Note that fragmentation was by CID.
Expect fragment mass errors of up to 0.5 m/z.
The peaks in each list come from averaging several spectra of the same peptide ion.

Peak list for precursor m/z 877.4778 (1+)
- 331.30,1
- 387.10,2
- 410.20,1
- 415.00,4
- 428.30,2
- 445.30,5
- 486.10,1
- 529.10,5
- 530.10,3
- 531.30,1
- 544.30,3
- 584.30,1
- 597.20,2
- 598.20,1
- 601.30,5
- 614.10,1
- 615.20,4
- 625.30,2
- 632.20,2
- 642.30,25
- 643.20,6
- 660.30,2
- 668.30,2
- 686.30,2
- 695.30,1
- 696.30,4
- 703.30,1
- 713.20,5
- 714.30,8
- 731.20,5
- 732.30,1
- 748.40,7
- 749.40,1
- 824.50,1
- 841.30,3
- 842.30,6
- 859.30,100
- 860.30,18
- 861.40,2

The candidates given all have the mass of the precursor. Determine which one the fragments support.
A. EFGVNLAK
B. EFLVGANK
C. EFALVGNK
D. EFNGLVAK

EFGVNLAK, candidate A. Per candidate, the matched b and y ions number 7 for A, 3 for B, 4 for C and 4 for D.

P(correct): 0.99
Identified fragments:
  544.30 y_5
  601.30 y_6
  748.40 y_7
  642.30 b_6-H2O
  859.30 p-H2O
  643.20 b_6-H2O M+1
  749.40 y_7 M+1